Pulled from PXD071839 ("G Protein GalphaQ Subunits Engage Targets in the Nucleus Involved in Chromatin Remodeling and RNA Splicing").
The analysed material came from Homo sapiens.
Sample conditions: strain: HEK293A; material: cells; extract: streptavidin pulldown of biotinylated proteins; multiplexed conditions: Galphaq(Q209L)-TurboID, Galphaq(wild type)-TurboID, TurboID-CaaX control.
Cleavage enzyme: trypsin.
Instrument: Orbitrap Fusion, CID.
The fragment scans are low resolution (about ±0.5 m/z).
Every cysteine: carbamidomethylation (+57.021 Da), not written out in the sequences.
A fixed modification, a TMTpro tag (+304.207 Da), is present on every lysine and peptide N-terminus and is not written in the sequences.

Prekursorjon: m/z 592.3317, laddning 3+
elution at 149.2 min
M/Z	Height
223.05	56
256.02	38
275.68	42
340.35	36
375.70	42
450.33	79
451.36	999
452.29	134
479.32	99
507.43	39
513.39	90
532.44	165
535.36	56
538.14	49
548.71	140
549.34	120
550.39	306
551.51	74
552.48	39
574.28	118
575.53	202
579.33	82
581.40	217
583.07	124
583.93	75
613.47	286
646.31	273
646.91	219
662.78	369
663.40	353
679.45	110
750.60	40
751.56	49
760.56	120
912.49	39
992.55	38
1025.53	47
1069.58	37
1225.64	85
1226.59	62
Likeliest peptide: EYDQ[Deamidated]ALADLK
Posterior probability: 80%
Alternative assignments: another sequence or form, 20%
Precursor neutral mass: 1773.973 Da
What each peak is:
451.36 → y1
679.45 → y3
340.35 → y3++
750.60 → y4
375.70 → y4++
532.44 → y7++
912.49 → b5
1025.53 → b6
513.39 → b6++
548.71 → b7++
662.78 → b9++
579.33 → b2-H2O
452.29 → y1 iso1